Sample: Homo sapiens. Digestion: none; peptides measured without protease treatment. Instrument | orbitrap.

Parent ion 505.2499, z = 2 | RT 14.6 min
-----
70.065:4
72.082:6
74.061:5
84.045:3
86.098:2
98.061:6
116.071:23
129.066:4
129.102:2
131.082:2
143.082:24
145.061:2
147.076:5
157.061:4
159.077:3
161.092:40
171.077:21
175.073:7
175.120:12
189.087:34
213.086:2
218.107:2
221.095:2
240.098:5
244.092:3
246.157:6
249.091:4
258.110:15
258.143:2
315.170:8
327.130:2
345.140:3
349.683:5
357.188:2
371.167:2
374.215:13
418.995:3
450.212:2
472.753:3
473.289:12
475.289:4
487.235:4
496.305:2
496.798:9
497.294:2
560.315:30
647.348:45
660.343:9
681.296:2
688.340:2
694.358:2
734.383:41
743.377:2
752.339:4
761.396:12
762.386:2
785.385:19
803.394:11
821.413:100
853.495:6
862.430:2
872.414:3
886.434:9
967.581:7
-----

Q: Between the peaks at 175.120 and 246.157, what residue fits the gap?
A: It works out to 71.037, which fits alanine (A) (residue mass 71.037).

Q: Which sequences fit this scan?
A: {"STSSSSVQAR": 0.99}

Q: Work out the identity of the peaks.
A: 175.12 y1; 246.16 y2; 374.22 y3; 473.29 y4; 560.32 y5; 647.35 y6; 734.38 y7; 821.41 y8; 189.09 b2; 357.19 y3-NH3; 315.17 y6-H2O²⁺; 803.39 y8-H2O; 171.08 b2-H2O; 258.11 b3-H2O; 345.14 b4-H2O; 161.09 a2; 147.08 internal SS-CO; 157.06 internal SS-H2O; 175.07 internal SS; 72.08 immonium V; 74.06 immonium T; 84.05 immonium Q-NH3

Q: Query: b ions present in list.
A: b2.

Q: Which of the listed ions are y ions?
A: y1, y2, y3, y4, y5, y6, y7 and y8.